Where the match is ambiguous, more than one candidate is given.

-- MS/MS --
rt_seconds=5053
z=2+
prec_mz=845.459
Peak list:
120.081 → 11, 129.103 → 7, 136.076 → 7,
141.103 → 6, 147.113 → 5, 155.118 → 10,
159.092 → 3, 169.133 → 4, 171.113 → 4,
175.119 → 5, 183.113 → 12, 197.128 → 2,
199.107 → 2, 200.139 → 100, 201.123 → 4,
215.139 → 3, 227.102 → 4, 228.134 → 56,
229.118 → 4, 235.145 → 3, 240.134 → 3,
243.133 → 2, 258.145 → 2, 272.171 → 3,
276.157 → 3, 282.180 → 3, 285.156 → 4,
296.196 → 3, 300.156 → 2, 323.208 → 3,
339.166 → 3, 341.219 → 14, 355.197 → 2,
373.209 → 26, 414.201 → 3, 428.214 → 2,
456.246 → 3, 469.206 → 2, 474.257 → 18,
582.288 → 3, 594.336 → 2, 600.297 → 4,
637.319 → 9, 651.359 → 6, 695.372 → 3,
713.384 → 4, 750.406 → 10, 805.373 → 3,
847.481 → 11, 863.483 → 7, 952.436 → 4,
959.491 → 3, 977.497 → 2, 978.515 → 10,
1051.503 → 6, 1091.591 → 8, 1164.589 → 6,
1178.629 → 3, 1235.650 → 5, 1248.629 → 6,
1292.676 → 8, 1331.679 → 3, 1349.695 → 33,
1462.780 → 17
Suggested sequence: NILGGGSLDILYTPEK, probability 0.99
Modified residues: none
Chemical formula: C76H124N18O25
Theoretical neutral mass: 1688.8985 Da
Share of listed intensity explained: 75%
Bond coverage: 14 of 15
Protein: Lipoprotein releasing system, transmembrane protein, LolC/E family (MXAN_4730, Q1D381)
Taxon: Myxococcus xanthus
Measured neutral mass: 1688.903 Da
Residues whose order the peaks leave open: N1-I2
Fragment annotation: 129.103 (y1-H2O), 136.076 (immonium Y), 147.113 (y1), 171.113 (internal LG), 183.113 (internal SL-H2O), 199.107 (internal TP), 200.139 (a2), 201.123 (internal SL), 227.102 (internal PE), 228.134 (b2), 229.118 (internal LD), 258.145 (y2-H2O), 276.157 (y2), 285.156 (internal LGGG), 323.208 (b3-H2O), 341.219 (b3), 355.197 (y3-H2O), 373.209 (y3), 456.246 (y4-H2O), 474.257 (y4), 582.288 (b7-NH3), 637.319 (y5), 695.372 (b8-NH3), 750.406 (y6), 863.483 (y7), 978.515 (y8), 1091.591 (y9), 1178.629 (y10), 1235.650 (y11), 1292.676 (y12), 1331.679 (y13-H2O), 1349.695 (y13), 1462.780 (y14)
Another precursor seems to contribute: EINAVIVFDVSGEGGGK (2+, m/z 845.94): 243.133 (b2), 428.214 (b4), 805.373 (y9), 952.436 (y10), 1051.503 (y11), 1164.589 (y12)

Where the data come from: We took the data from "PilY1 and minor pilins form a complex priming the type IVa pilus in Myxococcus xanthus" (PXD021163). This one is from Myxococcus xanthus DK 1622. Experimental condition: strain: DK1622 derivative. Peptides were generated by digestion with trypsin. Instrument = Q Exactive.